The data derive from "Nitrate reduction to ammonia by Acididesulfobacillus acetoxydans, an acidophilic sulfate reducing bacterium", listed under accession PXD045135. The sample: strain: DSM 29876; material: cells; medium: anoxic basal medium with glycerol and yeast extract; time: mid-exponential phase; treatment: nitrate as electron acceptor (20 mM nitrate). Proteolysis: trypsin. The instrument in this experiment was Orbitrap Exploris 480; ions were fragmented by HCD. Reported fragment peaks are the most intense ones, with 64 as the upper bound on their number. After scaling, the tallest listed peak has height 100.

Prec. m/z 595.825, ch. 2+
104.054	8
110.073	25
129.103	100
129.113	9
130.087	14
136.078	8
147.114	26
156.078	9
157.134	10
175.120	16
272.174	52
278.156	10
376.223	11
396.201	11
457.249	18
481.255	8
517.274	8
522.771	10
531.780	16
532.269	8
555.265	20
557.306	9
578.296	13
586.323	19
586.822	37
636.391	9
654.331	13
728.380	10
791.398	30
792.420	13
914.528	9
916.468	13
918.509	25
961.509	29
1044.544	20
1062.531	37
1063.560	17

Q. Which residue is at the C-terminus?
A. Lysine, written K.

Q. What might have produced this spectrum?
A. KTGIHVNYMK (almost certain, 99%)

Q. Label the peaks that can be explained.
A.
* 147.114 = y1
* 278.156 = y2
* 555.265 = y4
* 654.331 = y5
* 791.398 = y6
* 396.201 = y6++
* 961.509 = y8
* 481.255 = y8++
* 1062.531 = y9
* 531.780 = y9++
* 636.391 = b6
* 457.249 = b8++
* 1044.544 = b9
* 522.771 = b9++
* 129.103 = y1-H2O
* 130.087 = y1-NH3
* 586.822 = p-H2O++
* 104.054 = Imm-M
* 110.073 = Imm-H
* 136.078 = Imm-Y

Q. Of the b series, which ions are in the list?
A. b6, b8 and b9.